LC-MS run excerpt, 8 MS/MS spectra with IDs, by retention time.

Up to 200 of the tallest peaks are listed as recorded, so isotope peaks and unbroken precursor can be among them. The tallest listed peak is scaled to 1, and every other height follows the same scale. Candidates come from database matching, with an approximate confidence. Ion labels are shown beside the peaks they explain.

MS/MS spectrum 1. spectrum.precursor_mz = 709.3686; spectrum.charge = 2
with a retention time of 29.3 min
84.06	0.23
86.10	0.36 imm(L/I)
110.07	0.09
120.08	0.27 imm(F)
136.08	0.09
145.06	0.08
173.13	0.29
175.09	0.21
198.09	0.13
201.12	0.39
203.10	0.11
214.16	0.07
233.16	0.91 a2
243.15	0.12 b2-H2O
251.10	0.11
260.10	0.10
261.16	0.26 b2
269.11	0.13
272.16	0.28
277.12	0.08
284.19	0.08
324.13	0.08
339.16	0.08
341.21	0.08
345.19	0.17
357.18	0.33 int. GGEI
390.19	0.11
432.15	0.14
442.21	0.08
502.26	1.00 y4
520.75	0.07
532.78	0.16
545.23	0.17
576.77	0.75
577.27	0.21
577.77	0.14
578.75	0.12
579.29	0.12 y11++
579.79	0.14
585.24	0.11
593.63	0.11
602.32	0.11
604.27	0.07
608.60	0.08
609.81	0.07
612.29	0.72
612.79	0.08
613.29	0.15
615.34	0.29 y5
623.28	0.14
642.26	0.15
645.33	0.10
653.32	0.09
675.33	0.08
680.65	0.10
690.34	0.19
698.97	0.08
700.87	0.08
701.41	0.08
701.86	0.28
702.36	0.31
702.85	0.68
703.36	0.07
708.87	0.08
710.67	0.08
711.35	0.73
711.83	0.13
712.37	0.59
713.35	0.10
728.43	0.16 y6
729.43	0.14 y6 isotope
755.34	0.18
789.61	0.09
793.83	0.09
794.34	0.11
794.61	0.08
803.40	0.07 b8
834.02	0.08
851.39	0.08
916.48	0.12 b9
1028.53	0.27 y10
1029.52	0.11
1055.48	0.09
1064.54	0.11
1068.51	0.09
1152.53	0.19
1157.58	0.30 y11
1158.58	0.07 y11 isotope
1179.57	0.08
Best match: IFEGGGEILPTER, probability 0.90
Modifications: none
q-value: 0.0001
From protein: Na(+)-translocating NADH-quinone reductase subunit F (nqrF, G4STF8)
Position in protein: 81-93
Order taken from the database: I1-F2, G4-E7, P10-R13

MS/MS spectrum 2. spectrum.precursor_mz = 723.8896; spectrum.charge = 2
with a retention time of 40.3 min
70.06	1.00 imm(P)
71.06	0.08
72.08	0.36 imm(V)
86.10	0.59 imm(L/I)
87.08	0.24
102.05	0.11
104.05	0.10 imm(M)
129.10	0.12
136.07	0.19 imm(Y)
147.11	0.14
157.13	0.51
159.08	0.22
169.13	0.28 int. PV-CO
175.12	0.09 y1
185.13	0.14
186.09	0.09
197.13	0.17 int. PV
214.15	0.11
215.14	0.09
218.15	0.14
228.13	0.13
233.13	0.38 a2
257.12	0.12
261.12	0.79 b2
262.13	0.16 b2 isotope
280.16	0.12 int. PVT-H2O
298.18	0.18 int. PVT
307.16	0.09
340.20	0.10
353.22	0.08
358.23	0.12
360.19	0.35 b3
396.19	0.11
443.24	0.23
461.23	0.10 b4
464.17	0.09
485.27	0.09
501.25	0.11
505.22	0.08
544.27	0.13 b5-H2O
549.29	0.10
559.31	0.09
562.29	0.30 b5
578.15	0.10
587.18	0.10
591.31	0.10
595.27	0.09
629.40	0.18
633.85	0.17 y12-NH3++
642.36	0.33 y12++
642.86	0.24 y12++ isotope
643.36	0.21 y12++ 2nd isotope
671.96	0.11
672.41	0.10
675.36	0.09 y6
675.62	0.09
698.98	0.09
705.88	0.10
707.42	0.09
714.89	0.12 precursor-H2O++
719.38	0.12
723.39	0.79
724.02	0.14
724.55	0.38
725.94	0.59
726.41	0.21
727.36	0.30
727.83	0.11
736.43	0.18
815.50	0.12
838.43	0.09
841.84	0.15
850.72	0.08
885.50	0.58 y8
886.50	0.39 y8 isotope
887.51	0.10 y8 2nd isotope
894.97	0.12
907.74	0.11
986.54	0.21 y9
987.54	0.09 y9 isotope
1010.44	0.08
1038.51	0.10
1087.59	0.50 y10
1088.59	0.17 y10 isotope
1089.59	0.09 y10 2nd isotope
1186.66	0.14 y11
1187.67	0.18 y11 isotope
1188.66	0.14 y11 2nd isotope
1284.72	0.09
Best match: YPVTTPLQAGLMR, probability 0.99
Modifications: none
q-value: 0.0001
From protein: Particulate methane monooxygenase, B subunit (pmoB, G4SZ64)
Position in protein: 258-270
Order taken from the database: P6-L7, Q8-M12

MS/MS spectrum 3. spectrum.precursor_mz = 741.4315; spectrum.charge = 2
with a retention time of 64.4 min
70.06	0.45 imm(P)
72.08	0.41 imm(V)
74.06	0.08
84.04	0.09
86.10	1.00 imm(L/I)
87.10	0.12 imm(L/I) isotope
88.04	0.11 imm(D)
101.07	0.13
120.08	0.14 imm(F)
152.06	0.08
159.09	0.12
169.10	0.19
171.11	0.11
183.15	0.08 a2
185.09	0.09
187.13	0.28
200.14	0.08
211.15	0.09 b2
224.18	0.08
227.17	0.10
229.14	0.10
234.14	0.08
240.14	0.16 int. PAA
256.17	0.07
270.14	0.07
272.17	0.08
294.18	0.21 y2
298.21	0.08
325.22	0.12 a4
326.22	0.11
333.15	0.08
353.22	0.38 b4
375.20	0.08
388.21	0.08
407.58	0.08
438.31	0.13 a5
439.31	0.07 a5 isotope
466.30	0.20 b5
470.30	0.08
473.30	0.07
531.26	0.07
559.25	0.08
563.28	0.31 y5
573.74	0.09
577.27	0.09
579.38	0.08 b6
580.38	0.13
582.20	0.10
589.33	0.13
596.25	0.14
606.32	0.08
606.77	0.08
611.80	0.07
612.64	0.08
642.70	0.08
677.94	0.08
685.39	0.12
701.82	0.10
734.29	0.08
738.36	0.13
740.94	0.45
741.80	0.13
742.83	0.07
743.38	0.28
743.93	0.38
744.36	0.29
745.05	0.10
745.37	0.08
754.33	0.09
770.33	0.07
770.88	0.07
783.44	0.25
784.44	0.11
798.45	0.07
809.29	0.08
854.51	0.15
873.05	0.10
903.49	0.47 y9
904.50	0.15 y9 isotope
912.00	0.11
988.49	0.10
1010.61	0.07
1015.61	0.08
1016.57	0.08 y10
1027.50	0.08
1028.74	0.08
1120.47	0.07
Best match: IPAALIGAVLPGDFK, probability 0.90
Modifications: none
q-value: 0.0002
From protein: Phenylalanine--tRNA ligase beta subunit (pheT, G4T3A2)
Position in protein: 90-104
Order taken from the database: I1-P2, G7-L10, P11-D13, F14-K15

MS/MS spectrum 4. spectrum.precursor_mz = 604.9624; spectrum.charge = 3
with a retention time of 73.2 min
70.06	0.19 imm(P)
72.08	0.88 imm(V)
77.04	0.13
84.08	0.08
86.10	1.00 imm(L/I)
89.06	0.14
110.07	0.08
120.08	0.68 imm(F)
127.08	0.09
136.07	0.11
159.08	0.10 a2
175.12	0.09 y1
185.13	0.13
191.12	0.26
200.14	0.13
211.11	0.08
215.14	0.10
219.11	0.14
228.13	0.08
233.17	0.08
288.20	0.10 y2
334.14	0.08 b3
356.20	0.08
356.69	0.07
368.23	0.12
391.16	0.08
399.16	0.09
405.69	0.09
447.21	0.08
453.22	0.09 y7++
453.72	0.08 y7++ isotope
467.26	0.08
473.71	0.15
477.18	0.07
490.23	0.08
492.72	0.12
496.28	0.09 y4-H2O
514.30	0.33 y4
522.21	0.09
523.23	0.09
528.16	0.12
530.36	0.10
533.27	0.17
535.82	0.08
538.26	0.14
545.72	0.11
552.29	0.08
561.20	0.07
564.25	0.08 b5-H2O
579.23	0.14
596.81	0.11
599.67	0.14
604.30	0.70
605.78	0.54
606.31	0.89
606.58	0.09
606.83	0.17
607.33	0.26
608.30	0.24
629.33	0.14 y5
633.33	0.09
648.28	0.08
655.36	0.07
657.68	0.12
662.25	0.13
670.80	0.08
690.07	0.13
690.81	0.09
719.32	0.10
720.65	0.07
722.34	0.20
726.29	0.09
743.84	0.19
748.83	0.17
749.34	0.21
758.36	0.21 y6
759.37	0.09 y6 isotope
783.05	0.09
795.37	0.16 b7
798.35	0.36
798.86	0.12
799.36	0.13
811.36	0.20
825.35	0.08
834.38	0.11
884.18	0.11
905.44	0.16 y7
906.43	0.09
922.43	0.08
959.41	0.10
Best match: ADFTFVNIFEDPELR, probability 0.99
Modifications: none
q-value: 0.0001
From protein: Glutaredoxin (grxD, G4T1Q3)
Position in protein: 44-58
Order taken from the database: A1-F3, T4-N7, P12-E13

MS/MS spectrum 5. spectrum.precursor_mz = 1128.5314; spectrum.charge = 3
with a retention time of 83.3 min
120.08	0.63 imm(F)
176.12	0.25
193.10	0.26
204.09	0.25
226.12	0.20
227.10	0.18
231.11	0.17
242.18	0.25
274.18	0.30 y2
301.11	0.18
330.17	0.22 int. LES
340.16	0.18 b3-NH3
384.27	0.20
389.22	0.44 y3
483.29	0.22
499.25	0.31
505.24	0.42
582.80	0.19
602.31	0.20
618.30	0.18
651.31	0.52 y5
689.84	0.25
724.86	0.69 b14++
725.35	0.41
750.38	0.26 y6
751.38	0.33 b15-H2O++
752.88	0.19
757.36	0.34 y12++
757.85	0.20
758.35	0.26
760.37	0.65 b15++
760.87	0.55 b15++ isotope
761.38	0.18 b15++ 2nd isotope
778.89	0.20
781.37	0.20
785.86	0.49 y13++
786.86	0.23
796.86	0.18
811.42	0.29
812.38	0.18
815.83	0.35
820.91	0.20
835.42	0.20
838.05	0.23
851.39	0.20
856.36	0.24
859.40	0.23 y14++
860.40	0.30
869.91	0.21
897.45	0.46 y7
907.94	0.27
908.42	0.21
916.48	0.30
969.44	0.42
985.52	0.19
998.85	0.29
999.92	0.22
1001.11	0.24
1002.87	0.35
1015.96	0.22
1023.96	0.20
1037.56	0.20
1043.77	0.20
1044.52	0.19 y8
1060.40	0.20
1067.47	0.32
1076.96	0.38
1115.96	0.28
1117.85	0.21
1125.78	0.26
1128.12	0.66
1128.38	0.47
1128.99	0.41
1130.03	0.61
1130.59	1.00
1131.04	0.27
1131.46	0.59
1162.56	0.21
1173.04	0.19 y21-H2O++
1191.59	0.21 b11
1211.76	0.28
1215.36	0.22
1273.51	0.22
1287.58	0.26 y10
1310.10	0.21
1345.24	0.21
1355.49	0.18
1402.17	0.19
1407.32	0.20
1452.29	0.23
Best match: RAEAYLESTGIADAAFFGPENEFFVFDDVR, probability 0.90
Modifications: none
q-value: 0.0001
From protein: Glutamine synthetase (glnA, G4T2S0)
Position in protein: 111-140
Order taken from the database: R1-I11, A12-A14, P19-E20, N21-E22, F26-D27, V29-R30

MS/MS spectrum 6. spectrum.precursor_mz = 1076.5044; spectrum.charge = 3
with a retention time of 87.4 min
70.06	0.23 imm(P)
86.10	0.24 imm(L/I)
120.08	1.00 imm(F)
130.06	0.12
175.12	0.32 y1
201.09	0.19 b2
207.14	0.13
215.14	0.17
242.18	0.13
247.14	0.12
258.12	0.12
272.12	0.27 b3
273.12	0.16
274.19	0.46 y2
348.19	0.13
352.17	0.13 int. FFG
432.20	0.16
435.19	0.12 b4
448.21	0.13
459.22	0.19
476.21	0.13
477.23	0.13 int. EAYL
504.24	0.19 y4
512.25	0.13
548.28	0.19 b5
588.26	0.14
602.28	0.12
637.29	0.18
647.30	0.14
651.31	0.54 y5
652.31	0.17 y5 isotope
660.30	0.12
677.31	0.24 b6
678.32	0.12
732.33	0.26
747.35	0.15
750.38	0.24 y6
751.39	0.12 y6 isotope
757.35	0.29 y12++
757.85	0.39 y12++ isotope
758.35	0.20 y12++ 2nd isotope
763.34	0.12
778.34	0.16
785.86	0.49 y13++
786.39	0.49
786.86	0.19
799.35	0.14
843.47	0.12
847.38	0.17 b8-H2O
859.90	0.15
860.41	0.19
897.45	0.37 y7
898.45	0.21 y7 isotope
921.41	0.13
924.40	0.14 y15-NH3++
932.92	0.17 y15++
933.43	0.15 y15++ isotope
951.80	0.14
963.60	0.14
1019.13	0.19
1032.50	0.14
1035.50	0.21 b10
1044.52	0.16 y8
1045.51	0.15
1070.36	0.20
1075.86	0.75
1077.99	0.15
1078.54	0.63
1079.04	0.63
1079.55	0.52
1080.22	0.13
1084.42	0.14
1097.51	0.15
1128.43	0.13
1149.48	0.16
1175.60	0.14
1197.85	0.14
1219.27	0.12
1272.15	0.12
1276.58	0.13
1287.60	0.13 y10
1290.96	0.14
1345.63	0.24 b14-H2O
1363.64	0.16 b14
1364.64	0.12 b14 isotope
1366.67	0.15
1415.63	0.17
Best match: AEAYLESTGIADAAFFGPENEFFVFDDVR, probability 0.90
Modifications: none
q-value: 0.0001
From protein: Glutamine synthetase (glnA, G4T2S0)
Position in protein: 112-140
Order taken from the database: A1-E2, S7-I10, A11-A14, P18-E19, N20-E21

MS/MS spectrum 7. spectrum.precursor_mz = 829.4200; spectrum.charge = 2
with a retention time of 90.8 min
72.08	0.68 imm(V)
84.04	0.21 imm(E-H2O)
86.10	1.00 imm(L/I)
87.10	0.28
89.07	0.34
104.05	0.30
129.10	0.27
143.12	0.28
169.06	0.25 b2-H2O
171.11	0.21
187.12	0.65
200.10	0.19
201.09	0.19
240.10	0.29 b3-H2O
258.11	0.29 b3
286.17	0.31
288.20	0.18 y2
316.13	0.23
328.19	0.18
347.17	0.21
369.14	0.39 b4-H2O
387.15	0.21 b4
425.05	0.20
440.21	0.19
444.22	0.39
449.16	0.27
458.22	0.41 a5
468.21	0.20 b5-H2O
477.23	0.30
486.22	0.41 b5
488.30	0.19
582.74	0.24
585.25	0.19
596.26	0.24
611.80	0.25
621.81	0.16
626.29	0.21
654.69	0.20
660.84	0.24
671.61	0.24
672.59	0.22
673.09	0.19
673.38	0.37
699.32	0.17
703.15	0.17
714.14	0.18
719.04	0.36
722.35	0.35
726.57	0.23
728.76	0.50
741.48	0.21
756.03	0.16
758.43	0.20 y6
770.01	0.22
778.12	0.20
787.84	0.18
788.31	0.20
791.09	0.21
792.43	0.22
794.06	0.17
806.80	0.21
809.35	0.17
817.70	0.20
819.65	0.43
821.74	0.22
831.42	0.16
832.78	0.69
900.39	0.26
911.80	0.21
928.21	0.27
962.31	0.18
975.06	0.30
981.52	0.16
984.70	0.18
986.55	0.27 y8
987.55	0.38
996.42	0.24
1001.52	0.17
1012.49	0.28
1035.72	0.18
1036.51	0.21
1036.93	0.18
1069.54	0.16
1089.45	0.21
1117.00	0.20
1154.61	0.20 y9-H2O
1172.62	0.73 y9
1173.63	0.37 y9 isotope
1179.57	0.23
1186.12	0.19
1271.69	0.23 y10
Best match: EGAEVWDILEEVIR, probability 0.90
Modifications: none
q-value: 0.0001
From protein: DNA-directed RNA polymerase subunit beta' (rpoC, G4STM4)
Position in protein: 404-417
Order taken from the database: E1-A3, D7-I8, L9-V12, I13-R14

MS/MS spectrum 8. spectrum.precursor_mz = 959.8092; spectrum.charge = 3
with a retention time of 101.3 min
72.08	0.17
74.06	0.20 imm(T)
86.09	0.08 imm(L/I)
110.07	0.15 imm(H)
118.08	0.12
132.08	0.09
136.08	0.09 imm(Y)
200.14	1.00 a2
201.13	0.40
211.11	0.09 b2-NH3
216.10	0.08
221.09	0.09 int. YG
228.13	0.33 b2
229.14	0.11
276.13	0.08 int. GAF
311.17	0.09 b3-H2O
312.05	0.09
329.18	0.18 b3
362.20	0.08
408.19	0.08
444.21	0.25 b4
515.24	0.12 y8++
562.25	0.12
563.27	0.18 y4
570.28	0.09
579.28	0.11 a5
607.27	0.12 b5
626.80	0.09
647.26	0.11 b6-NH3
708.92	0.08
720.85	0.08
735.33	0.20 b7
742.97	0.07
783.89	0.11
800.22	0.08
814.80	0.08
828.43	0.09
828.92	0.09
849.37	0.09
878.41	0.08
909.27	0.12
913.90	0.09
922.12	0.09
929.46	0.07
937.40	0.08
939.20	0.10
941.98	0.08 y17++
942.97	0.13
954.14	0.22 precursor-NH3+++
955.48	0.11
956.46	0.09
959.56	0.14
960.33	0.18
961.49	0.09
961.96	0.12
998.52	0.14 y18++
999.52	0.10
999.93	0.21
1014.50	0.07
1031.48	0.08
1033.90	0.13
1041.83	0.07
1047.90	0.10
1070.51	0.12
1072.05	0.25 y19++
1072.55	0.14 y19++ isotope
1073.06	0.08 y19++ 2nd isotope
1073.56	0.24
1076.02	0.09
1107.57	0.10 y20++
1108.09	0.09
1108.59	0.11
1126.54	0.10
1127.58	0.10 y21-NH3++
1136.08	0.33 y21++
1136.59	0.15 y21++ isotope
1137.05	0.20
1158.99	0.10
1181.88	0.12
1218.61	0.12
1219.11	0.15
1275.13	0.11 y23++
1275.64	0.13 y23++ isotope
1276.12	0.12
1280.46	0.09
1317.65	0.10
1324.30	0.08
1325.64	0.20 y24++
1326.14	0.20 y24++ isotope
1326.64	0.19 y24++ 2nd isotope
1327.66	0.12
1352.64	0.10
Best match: NLTDYGAFIDLGGIDGLLHITDMAWR, probability 0.90
Modifications: none
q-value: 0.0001
From protein: 30S ribosomal protein S1 (rpsA, G4SWF8)
Position in protein: 201-226
Order taken from the database: N1-L2, D10-L18, H19-D22, M23-R26

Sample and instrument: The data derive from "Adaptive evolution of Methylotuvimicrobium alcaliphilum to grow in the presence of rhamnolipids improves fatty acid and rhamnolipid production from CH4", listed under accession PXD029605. The analysed material came from Methylotuvimicrobium alcaliphilum 20Z. Sample details: material: cells; medium: Pi medium with methane. Proteolytic enzyme: trypsin. Instrument of acquisition: 6550 iFunnel Q-TOF LC/MS.